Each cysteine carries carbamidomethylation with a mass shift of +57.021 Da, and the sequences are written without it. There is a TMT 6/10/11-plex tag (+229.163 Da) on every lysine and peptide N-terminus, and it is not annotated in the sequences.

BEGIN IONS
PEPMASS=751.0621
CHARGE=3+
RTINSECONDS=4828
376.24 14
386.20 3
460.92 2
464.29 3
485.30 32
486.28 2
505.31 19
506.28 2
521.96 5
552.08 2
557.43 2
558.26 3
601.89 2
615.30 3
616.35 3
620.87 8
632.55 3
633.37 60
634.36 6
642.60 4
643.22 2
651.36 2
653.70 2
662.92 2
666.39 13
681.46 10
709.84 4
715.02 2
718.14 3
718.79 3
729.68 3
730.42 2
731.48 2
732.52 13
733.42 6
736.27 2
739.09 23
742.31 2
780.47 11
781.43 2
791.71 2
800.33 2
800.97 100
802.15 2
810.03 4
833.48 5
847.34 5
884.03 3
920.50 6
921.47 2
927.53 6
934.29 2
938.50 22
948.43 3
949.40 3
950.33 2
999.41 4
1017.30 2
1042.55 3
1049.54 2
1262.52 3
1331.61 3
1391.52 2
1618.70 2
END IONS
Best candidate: GVVPVVM[+15.9949]DCESTVQEK
Estimated probability: 0.99
Precursor error: +0.1 ppm | Share of listed intensity explained: 78% | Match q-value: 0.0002 | Protein: Condensin-2 complex subunit D3 (NCAPD3, P42695) | Location: 623-638 | Stretches of unproven order: G1-V2, P4-V5
Peak annotations: y(1) 376.24; b(2) 386.20; b(3) 485.30; b(3) isotope 486.28; y(2) 505.31; y(2) isotope 506.28; b(8)^2+ 521.96; b(9)^2+ 601.89; y(3)-18 615.30; y(3) 633.37; y(3) isotope 634.36; y(9)^2+ 662.92; b(10)^2+ 666.39; b(5) 681.46; b(11)^2+ 709.84; y(4) 732.52; y(4) isotope 733.42; y(10)^2+ 736.27; b(6) 780.47; b(6) isotope 781.43; b(13)-18^2+ 800.97; b(13)^2+ 810.03; y(5) 833.48; y(13)^2+ 884.03; y(6) 920.50; y(6) isotope 921.47; b(7) 927.53; b(15)^2+ 938.50; b(8) 1042.55; y(7) 1049.54; b(10) 1331.61; b(13) 1618.70

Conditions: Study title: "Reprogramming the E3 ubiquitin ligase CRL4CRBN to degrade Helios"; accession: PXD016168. The material is from Homo sapiens. The sample: run type: fraction series; strain: Jurkat; material: cells; health: T-cell acute lymphoblastic leukemia cell line; time: 4 hours; tmt channels: vehicle (DMSO) x3, ALV1 1 µM, ALV2 1 µM; fraction: 4. Enzymatic digestion was performed using trypsin. Fragmentation was carried out by CID, with Orbitrap Fusion Lumos as the instrument. Fragment masses are of low resolution, good to about 0.5 m/z.